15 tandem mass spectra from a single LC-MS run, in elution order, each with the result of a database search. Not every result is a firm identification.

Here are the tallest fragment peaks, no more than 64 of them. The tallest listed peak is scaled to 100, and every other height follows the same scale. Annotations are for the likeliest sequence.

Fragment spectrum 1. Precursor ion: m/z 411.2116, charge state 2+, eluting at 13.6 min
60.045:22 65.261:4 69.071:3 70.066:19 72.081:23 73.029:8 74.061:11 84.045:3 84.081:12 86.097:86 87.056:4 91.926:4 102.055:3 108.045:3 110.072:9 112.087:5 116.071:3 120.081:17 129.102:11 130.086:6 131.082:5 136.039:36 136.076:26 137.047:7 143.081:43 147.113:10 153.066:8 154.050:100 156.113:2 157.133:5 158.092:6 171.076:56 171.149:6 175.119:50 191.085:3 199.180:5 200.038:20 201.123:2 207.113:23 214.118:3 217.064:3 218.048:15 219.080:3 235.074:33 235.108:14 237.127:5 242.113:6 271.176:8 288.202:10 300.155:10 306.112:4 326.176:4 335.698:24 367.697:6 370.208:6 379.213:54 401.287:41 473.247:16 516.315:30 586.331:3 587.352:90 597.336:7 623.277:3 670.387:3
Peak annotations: -
First choice: no confident match

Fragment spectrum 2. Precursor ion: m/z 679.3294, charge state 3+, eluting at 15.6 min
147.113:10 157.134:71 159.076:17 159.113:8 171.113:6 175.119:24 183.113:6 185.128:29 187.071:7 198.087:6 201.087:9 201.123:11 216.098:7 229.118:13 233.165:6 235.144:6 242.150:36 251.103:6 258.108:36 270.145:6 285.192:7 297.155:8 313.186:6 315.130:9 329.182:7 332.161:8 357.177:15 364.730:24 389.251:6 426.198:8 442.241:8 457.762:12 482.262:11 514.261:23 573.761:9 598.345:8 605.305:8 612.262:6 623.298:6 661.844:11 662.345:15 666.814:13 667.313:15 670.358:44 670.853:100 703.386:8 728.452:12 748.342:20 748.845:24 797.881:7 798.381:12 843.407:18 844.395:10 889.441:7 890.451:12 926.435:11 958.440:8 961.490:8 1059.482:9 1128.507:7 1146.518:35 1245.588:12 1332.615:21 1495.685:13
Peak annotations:
ion	m/z
y1	147.11
y3	442.24
y4	605.31
y6	843.41
y7	958.44
y8	1059.48
y9	1146.52
y9++	573.76
y10	1245.59
y10++	623.30
y11	1332.62
y11++	666.81
y12	1495.69
y12++	748.34
y16++	926.44
b2	185.13
b3	242.15
b4	313.19
b9	890.45
b15++	797.88
y9-H2O	1128.51
a2	157.13
a4	285.19
internal GAE	258.11
internal GAEV	357.18
y11++ isotope	667.31
y12++ isotope	748.85
b15++ isotope	798.38
First choice: ALGAEVYSVSTDTHYTH(+57.02)K
Reliability: favoured, 70%
Not ruled out: none in contention

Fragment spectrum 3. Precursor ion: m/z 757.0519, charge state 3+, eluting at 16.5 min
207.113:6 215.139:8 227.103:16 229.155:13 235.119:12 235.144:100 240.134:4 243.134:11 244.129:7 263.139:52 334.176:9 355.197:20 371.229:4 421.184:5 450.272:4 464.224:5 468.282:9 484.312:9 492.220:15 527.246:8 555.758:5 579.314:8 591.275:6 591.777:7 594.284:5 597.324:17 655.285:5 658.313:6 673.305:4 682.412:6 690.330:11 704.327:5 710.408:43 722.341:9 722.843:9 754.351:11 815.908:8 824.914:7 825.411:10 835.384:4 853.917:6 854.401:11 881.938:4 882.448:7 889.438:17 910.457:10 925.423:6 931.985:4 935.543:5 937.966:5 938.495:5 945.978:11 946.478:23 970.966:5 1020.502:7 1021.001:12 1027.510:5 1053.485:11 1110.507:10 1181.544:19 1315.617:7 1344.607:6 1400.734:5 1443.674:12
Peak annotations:
ion	m/z
y2	229.16
b2	263.14
b3	334.18
b7	754.35
b11++	594.28
b12	1315.62
b12++	658.31
b13	1443.67
b13++	722.34
b15++	835.38
b18++	1020.50
y6-H2O	710.41
y15-H2O++	881.94
a2	235.14
internal IE-CO	215.14
internal PE	227.10
internal HP	235.12
internal IE	243.13
internal PEK	355.20
internal EKI	371.23
internal GPEH	421.18
internal PEKI	468.28
internal KIEL	484.31
internal PEKIE	597.32
internal PHQAQQ	690.33
b13++ isotope	722.84
y15-H2O++ isotope	882.45
b18++ isotope	1021.00
First choice: VYAGPEHPHQAQQPEKIELP selected as M+1
Reliability: favoured, 80%
Not ruled out: none in contention

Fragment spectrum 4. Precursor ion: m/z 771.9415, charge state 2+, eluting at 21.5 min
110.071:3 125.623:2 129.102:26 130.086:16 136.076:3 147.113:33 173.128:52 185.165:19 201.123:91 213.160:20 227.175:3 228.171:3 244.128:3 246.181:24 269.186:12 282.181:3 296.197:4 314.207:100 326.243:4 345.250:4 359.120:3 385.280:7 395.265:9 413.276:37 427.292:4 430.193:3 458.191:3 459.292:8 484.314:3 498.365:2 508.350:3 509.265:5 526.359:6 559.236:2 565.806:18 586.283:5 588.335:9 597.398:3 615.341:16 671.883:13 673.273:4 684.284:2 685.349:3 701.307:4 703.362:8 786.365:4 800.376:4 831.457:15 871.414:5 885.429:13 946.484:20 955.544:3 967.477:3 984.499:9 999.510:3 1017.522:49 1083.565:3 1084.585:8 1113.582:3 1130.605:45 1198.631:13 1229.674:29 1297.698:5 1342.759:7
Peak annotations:
ion	m/z
y1	147.11
y8	946.48
y9	1017.52
y9++	509.27
y10	1130.61
y10++	565.81
y11	1229.67
y11++	615.34
y12	1342.76
y12++	671.88
b2	201.12
b3	314.21
b4	413.28
b5	526.36
b6	597.40
y1-H2O	129.10
y1-NH3	130.09
y9-H2O	999.51
y10-NH3	1113.58
b3-H2O	296.20
b4-H2O	395.27
b5-H2O	508.35
a2	173.13
a4	385.28
a5	498.37
internal IV-CO	185.17
internal IV	213.16
internal LI	227.18
internal LIV	326.24
First choice: SLIVIAAKD(+14.02)ENVEK
Reliability: outside chance, 15%
Not ruled out: SLIVIAAKDENVE(+14.02)K (outside chance, 10%); SLIVIAAKDE(+14.02)NVEK (outside chance, 10%); SLIVIAAK(+14.02)DENEVK (outside chance, 5%)

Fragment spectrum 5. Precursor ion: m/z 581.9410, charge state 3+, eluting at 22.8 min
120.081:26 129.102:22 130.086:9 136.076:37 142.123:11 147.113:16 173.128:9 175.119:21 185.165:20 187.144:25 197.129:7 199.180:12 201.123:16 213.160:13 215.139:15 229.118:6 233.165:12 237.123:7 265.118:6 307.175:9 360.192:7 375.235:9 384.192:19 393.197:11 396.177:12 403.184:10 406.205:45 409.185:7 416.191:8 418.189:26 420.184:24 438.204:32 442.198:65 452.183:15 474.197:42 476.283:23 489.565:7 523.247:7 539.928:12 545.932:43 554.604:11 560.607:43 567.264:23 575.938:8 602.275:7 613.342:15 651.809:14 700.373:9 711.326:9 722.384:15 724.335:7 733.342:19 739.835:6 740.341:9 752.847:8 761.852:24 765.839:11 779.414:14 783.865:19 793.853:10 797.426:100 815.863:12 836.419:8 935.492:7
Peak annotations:
ion	m/z
y1	175.12
y3	375.24
y4	476.28
y5	613.34
y5++	307.18
y6	700.37
y7	797.43
y14++	815.86
b2	215.14
y7-H2O	779.41
y14-CH4SO++	783.87
b2-H2O	197.13
b3-H2O	360.19
a2	187.14
p-CH4SO+++	560.61
p-H2O+++	575.94
imm Y	136.08
First choice: ITYVM(+15.99)IGDPSHTLSR, carrying a calcium ion in place of two protons (+37.947 Da) at an undetermined site
Reliability: probable, 90%
Not ruled out: none in contention

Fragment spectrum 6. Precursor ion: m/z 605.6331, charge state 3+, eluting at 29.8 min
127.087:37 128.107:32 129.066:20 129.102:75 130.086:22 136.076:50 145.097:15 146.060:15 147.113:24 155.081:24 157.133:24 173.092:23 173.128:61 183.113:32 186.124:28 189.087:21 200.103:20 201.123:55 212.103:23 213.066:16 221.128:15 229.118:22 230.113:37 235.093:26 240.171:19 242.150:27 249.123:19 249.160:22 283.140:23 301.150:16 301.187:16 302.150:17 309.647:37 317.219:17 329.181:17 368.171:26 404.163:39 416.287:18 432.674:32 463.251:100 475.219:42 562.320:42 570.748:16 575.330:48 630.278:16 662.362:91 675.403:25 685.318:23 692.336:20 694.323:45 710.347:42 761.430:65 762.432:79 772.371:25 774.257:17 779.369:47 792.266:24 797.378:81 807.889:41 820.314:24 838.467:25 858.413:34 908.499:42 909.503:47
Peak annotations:
ion	m/z
y1	147.11
y4	463.25
y5	562.32
y6	675.40
y7	838.47
y12++	694.32
y14++	772.37
y15++	807.89
y16++	858.41
b2	201.12
b4	329.18
y1-H2O	129.10
y1-NH3	130.09
y12-H2O++	685.32
b2-H2O	183.11
a2	173.13
a4	301.19
internal TAG-H2O	212.10
internal TAG	230.11
imm Y	136.08
First choice: VTAGVPEDGIYIVNTTK with a calcium ion in place of two protons (+37.947 Da); the site is not settled
Reliability: probable, 90%
Not ruled out: none in contention

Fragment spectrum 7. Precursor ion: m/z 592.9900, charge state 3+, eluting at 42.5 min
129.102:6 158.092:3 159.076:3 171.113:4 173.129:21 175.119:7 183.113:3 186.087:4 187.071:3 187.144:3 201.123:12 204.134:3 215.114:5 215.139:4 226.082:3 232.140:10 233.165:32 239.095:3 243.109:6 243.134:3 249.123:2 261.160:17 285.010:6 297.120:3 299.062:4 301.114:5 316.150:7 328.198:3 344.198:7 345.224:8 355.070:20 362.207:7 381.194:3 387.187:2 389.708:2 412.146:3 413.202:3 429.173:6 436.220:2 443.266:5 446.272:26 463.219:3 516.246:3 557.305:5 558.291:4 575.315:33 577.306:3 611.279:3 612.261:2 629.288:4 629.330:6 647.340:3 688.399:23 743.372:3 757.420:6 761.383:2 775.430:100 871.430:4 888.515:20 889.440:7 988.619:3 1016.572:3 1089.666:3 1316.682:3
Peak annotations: -
First choice: not identified

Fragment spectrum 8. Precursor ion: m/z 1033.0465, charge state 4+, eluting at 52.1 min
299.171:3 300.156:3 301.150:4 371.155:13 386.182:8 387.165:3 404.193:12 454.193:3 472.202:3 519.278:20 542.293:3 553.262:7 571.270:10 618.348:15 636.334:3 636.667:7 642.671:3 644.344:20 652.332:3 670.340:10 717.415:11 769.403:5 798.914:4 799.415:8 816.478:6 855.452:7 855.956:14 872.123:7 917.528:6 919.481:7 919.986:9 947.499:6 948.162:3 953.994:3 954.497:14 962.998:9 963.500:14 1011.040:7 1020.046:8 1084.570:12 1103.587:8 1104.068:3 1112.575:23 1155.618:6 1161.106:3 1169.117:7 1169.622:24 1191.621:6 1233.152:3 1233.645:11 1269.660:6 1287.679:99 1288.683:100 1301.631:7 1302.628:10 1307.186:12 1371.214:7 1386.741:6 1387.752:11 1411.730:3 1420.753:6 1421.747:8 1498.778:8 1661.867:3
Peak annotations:
ion	m/z
y5	519.28
y6	618.35
y7	717.42
y8	816.48
y9	917.53
y11	1103.59
y13	1287.68
y13++	644.34
y14	1386.74
y16	1661.87
b3	301.15
b5	542.29
b12	1301.63
b15++	798.91
b16++	855.45
b17++	919.48
b18++	963.00
b21++	1112.58
b22++	1169.12
b23++	1233.15
y13-H2O	1269.66
b18-H2O++	953.99
b18-NH3++	954.50
b19-NH3++	1011.04
b21-NH3++	1104.07
b26-NH3++	1411.73
internal GIQ	299.17
internal IEG	300.16
internal PSAD	371.16
internal QFQ	404.19
internal PSADT	472.20
internal PSADTV	571.27
b15++ isotope	799.42
b16++ isotope	855.96
b17++ isotope	919.99
b18++ isotope	963.50
b22++ isotope	1169.62
b23++ isotope	1233.65
y13 isotope	1288.68
b12 isotope	1302.63
y14 isotope	1387.75
First choice: GKDLQMSLGFSHPVVIQSIEGIQFQVPSADTVVVSGIDK selected as M+3
Reliability: favoured, 65%
Not ruled out: GKDLQMSLGFSHPVVIQSIEGIQ(+0.98)FQVPSADTVVVSGIDK selected as M+2 (outside chance, 20%)

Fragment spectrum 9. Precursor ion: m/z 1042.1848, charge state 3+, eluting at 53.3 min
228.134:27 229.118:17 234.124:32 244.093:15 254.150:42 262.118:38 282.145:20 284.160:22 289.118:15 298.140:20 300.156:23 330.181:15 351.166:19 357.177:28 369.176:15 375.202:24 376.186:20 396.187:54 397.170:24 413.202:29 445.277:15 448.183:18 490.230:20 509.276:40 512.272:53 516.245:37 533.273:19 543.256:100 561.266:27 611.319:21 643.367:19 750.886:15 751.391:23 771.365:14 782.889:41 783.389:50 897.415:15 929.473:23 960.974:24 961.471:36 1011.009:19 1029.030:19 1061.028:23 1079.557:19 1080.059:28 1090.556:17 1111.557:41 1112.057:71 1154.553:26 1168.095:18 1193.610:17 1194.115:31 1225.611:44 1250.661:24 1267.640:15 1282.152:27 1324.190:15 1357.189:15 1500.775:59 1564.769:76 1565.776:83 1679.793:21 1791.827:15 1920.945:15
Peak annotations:
ion	m/z
y4	509.28
y7	897.42
y9	1154.55
y10	1267.64
y13	1564.77
y13++	782.89
y14	1679.79
y16	1920.95
y16++	960.97
y18++	1061.03
y19++	1111.56
y20++	1168.10
y21++	1225.61
y22++	1282.15
b3	300.16
b5	561.27
y4-CH4SO	445.28
y9-CH4SO	1090.56
y13-CH4SO	1500.78
y13-CH4SO++	750.89
y18-CH4SO++	1029.03
y19-CH4SO++	1079.56
y21-CH4SO++	1193.61
b3-H2O	282.15
b4-H2O	396.19
b4-NH3	397.17
b5-H2O	543.26
b7-H2O	771.37
a5	533.27
internal PEA	298.14
internal LQD	357.18
internal INF	375.20
internal FID	376.19
internal NFID	490.23
y13-CH4SO++ isotope	751.39
y13++ isotope	783.39
y16++ isotope	961.47
y19-CH4SO++ isotope	1080.06
y19++ isotope	1112.06
y21-CH4SO++ isotope	1194.12
y13 isotope	1565.78
First choice: EGINFIDITTVLQDPEALKEC(+57.02)IDSM(+15.99)KK selected as M+1
Reliability: probable, 90%
Not ruled out: none in contention
Backbone bonds with an ion: 13 of 26

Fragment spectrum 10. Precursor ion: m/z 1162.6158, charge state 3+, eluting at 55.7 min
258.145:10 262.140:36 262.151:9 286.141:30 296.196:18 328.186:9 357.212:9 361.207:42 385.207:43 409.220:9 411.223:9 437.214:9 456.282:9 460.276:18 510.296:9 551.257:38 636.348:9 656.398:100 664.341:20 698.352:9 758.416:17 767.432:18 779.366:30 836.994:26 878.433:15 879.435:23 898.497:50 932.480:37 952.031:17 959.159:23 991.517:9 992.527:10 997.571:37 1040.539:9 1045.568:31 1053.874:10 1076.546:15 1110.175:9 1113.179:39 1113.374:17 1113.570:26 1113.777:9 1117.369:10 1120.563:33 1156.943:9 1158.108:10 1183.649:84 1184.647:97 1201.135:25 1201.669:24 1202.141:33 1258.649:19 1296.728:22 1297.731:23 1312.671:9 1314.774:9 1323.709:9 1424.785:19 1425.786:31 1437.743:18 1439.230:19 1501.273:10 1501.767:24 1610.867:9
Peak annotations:
ion	m/z
y2	262.14
y3	361.21
y4	460.28
y6	656.40
y8	898.50
y9	997.57
y10	1183.65
y11	1296.73
y13	1424.79
b3	328.19
b4	385.21
y7-NH3	767.43
b7-H2O	698.35
a4	357.21
internal GVT	258.15
internal VEG	286.14
internal PVV	296.20
y10 isotope	1184.65
y11 isotope	1297.73
y13 isotope	1425.79
First choice: VVEGVTMTSVSAIKDDLENAGAIWVNQPVVVDK selected as M+2
Reliability: uncertain, 60%
Not ruled out: VVEGVTMTSVSAIKDDLEN(+0.98)AGAIWVNQPVVVDK selected as M+1 (outside chance, 30%)

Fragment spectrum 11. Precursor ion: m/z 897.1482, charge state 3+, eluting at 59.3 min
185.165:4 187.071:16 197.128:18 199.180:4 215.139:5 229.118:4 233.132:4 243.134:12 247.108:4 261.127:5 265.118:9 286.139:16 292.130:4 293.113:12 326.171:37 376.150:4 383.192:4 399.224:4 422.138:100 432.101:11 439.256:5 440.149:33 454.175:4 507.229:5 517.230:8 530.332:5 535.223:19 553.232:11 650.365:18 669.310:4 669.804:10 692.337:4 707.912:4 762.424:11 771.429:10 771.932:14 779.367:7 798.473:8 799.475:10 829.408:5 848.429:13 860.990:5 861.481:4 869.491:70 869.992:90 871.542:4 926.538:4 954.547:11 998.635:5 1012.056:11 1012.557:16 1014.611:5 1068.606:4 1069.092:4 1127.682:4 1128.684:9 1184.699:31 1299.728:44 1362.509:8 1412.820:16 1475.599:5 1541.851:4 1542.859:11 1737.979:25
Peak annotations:
ion	m/z
y4	530.33
y8	998.64
y9	1127.68
y10	1184.70
y11	1299.73
y11++	650.37
y12	1412.82
y13	1541.85
y13++	771.43
y15	1737.98
y15++	869.49
y17++	954.55
y18++	1012.06
y19++	1068.61
b2	293.11
b3	440.15
b4	553.23
y13-H2O++	762.42
b3-CH4SO	376.15
b3-H2O	422.14
b4-H2O	535.22
a2	265.12
internal GE	187.07
internal PV	197.13
internal EI-CO	215.14
internal ID	229.12
internal M(+15.99)L-CO	233.13
internal EI	243.13
internal M(+15.99)L	261.13
internal IDG	286.14
internal PVE	326.17
internal DGIP	383.19
internal LIDG	399.22
internal IPVE	439.26
y13++ isotope	771.93
y15++ isotope	869.99
y18++ isotope	1012.56
y9 isotope	1128.68
y13 isotope	1542.86
First choice: EYM(+15.99)LIDGIPVEIN(+0.98)GEKNLLELIR selected as M+1
Reliability: probable, 90%
Not ruled out: none in contention
Backbone bonds with an ion: 13 of 22

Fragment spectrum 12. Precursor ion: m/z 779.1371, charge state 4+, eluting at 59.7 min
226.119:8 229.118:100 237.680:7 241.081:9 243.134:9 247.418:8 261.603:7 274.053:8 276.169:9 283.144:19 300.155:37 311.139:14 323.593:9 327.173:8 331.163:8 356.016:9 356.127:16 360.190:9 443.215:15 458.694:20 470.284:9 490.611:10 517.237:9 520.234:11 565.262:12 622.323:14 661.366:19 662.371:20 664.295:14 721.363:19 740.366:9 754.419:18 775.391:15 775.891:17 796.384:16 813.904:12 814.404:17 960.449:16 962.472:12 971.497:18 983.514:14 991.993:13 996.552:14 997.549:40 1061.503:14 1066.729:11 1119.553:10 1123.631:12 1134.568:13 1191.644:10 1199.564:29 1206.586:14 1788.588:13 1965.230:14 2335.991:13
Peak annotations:
ion	m/z
y5	664.30
y7++	458.69
y10	1199.56
y14++	813.90
y17++	991.99
b2	229.12
b3	300.16
b9++	565.26
y14++ isotope	814.40
First choice: DLAFYFKEDIDKWGLAGLLHDIDC(+57.02)EK selected as M+2
Reliability: probable, 90%
Not ruled out: none in contention
Backbone bonds with an ion: 7 of 25

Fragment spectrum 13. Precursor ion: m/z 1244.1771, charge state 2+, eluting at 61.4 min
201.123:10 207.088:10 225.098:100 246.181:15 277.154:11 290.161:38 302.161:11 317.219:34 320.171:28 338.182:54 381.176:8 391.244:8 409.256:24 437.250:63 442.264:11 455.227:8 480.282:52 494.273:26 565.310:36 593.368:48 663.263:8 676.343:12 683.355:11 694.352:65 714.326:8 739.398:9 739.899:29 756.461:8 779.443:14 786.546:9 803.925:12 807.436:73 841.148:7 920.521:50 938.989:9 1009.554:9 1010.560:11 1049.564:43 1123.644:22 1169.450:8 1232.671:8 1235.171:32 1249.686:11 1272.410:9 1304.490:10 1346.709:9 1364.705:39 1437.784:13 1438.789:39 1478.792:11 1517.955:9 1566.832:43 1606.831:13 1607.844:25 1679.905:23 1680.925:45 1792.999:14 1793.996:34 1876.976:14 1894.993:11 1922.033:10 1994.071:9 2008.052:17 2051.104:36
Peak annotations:
ion	m/z
y2	246.18
y3	317.22
y4	480.28
y5	593.37
y9	1009.55
y13	1437.78
y14	1566.83
y15	1679.91
y16	1793.00
y17	1922.03
b2	225.10
b3	338.18
b4	437.25
b5	494.27
b6	565.31
b7	694.35
b8	807.44
b9	920.52
b10	1049.56
b12	1249.69
b13	1364.71
b14++	739.40
b15	1606.83
b15++	803.93
b2-H2O	207.09
b3-H2O	320.17
b7-H2O	676.34
a4	409.26
a8	779.44
p-NH3++	1235.17
internal SL	201.12
internal IY	277.15
b14++ isotope	739.90
y9 isotope	1010.56
y13 isotope	1438.79
b15 isotope	1607.84
y16 isotope	1794.00
First choice: HSLVGAEILESLDIESSIIYAVK selected as M+1
Reliability: secure, 99%
Not ruled out: none in contention
Backbone bonds with an ion: 17 of 22

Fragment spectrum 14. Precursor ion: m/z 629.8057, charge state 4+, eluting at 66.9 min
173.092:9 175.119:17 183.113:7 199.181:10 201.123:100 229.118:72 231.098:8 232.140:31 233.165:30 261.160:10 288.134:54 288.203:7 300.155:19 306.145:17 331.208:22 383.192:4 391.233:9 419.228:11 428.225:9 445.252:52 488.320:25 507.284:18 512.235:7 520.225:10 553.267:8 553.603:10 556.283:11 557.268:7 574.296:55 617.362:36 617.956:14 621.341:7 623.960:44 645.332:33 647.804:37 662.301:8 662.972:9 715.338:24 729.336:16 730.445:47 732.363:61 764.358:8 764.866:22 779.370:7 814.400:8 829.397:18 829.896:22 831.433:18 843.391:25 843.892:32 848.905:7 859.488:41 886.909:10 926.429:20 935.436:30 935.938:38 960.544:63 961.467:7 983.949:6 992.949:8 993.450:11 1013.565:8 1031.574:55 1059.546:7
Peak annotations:
ion	m/z
y1	175.12
y2	232.14
y3	331.21
y4	445.25
y5	574.30
y6	645.33
y7	732.36
y8	831.43
y10	1059.55
y16++	886.91
y17++	935.44
y18++	992.95
b3	306.15
b4	419.23
y4-NH3	428.23
y5-H2O	556.28
y5-NH3	557.27
y7-NH3	715.34
y8-NH3	814.40
y17-H2O++	926.43
y18-H2O++	983.95
b3-H2O	288.13
a4	391.23
y17++ isotope	935.94
y18++ isotope	993.45
First choice: GTFIIDPDGVIQYVEVSAENVGR, carrying a calcium ion in place of two protons (+37.947 Da) at an undetermined site
Reliability: probable, 90%
Not ruled out: none in contention

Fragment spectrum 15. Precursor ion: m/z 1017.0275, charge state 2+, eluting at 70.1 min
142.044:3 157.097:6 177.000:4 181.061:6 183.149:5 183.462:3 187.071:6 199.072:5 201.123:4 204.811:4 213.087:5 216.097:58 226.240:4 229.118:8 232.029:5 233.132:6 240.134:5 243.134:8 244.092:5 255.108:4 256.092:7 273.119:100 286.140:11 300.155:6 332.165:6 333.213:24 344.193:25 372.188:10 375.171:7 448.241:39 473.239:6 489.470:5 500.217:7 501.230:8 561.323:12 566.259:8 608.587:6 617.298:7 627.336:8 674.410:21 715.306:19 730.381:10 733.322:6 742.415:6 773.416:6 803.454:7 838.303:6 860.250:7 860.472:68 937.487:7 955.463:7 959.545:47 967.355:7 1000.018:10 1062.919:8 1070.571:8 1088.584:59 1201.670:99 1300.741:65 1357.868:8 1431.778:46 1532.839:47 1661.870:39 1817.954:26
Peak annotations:
ion	m/z
y3	333.21
y4	448.24
y5	561.32
y6	674.41
y7	803.45
y8	860.47
y9	959.55
y10	1088.58
y11	1201.67
y12	1300.74
y13	1431.78
y14	1532.84
y15	1661.87
y17	1817.95
b2	216.10
b3	273.12
b4	372.19
b5	501.23
b7	733.32
y10-H2O	1070.57
b2-NH3	199.07
b3-H2O	255.11
b3-NH3	256.09
b7-H2O	715.31
a4	344.19
a5	473.24
internal GV	157.10
internal GE	187.07
internal VE-CO	201.12
internal VE	229.12
internal LE	243.13
internal GVE	286.14
internal GEL	300.16
internal TMV	332.17
First choice: SQGVETMVLEVGELLN(+0.98)SVK
Reliability: secure, 99%
Not ruled out: none in contention
Backbone bonds with an ion: 15 of 18

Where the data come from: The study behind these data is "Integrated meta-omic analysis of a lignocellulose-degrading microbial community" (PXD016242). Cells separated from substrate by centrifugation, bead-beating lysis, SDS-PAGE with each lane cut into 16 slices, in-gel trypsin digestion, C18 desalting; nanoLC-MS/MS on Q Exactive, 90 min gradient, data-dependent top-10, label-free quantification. Recorded for this sample: organism: SEM1b microbial consortium (Ruminiclostridium thermocellum, Coprothermobacter proteolyticus, Methanothermobacter thermautotrophicus and others); material: cells from culture; medium: spruce cellulose medium; time: 13 h. Digestion was done with trypsin. Acquired on Q Exactive with HCD.